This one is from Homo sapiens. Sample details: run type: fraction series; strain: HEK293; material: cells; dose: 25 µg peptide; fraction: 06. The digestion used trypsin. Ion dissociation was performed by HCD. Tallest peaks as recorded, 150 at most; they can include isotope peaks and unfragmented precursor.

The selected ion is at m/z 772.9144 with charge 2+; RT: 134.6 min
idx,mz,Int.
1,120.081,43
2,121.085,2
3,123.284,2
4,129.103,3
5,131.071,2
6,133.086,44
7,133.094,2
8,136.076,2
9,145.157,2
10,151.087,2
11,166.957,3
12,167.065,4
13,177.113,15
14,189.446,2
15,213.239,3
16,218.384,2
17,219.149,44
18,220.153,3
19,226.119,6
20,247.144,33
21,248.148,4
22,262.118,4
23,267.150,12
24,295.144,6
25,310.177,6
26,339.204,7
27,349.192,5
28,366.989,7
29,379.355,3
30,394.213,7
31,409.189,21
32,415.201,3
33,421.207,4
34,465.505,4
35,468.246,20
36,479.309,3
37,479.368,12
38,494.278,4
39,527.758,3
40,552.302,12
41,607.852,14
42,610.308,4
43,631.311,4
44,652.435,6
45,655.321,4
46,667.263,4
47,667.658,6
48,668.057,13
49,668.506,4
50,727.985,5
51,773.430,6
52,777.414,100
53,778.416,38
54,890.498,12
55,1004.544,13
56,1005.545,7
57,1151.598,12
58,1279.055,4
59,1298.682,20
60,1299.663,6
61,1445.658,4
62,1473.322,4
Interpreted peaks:
m/z 120.08: immonium F
m/z 121.09: immonium F iso1
m/z 129.10: y1-18
m/z 136.08: immonium Y
m/z 219.15: a2
m/z 220.15: a2 iso1
m/z 226.12: PQ internal
m/z 247.14: b2
m/z 248.15: b2 iso1
m/z 262.12: FN internal
m/z 267.15: FF-28 internal
m/z 295.14: FF internal
m/z 310.18: y2
m/z 339.20: IPQ internal
m/z 394.21: b3
m/z 409.19: FFN internal
m/z 421.21: y3-18
m/z 468.25: PQIQ(+0.98) internal
m/z 552.30: y4
m/z 631.31: PQIQ(+0.98)Y internal
m/z 655.32: b5
m/z 777.41: y6
m/z 778.42: y6 iso1
m/z 890.50: y7
m/z 1004.54: y8
m/z 1005.55: y8 iso1
m/z 1151.60: y9
m/z 1298.68: y10
Putative peptide: FVFFNIPQIQ(+0.98)YK
Assignment confidence: fairly confident
Modifications: deamidation on Q10
Calculated monoisotopic mass: 1543.8075 Da
Mass error: +4.4 ppm
Matched intensity: 69%
Backbone bonds with an ion: 7 of 11
Source protein: Small ribosomal subunit protein mS25 (MRPS25, P82663)
Neutral mass: 1543.814 Da